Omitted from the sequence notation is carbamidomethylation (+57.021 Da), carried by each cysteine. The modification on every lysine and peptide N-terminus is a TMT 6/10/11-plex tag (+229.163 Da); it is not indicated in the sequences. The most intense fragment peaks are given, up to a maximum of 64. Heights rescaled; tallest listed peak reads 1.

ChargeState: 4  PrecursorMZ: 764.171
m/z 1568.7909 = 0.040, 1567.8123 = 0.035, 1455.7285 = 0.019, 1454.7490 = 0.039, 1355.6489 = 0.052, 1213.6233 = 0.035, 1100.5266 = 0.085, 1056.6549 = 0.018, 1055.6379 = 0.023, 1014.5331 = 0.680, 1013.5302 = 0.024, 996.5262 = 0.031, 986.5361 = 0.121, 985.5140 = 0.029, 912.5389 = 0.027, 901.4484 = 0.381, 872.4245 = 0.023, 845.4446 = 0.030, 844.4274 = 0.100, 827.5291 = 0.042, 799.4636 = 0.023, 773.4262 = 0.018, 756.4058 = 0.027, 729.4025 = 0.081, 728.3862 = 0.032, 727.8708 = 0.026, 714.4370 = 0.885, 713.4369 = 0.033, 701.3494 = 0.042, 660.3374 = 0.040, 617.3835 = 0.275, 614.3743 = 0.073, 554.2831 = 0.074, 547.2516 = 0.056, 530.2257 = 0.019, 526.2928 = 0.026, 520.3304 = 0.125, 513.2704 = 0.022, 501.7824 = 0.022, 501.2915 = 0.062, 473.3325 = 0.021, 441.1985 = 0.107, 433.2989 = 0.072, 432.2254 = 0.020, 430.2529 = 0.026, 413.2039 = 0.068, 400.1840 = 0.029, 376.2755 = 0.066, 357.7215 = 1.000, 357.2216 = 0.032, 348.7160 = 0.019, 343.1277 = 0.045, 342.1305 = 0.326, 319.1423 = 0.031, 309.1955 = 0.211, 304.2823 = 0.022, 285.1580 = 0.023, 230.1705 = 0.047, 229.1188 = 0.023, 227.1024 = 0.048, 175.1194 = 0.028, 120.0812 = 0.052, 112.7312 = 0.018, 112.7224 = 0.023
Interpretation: AEALDDGLPEDVLFGNLDLLPPSGK [0.99]
Elemental formula: C132[13C]8H223N29[15N]2O44
Monoisotopic mass: 3052.6374 Da
Share of listed intensity explained: 84%
Bond coverage: 16 of 24
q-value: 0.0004
Order not shown by the fragments: A1-E2, P9-D11, V12-L13, F14-L17, D18-L19
Fragment matches: 120.0812 immonium F, 227.1024 internal PE, 229.1188 internal LD, 230.1705 tag ion, 285.1580 internal GNL, 309.1955 y4^2, 319.1423 internal FGN, 342.1305 internal PED, 348.7160 y5-H2O^2, 357.7215 y5^2, 376.2755 y1, 400.1840 internal GNLD, 430.2529 b2, 432.2254 internal LFGN, 433.2989 y2, 441.1985 internal PEDV, 501.2915 b3, 520.3304 y3, 554.2831 internal PEDVL, 614.3743 b4, 617.3835 y4, 701.3494 internal PEDVLF, 714.4370 y5, 729.4025 b5, 827.5291 y6, 844.4274 b6, 901.4484 b7, 986.5361 a8, 996.5262 b8-H2O, 1014.5331 b8, 1055.6379 y8, 1355.6489 b11, 1567.8123 b13

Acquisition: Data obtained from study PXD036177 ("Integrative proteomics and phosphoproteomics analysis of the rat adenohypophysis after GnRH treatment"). This sample is of Rattus norvegicus origin. Conditions of this sample: material: adenohypophysis; multiplexed conditions: negative control and GnRH (gonadorelin) treated. The sample was digested using trypsin. Spectra were recorded on Q Exactive HF using HCD fragmentation.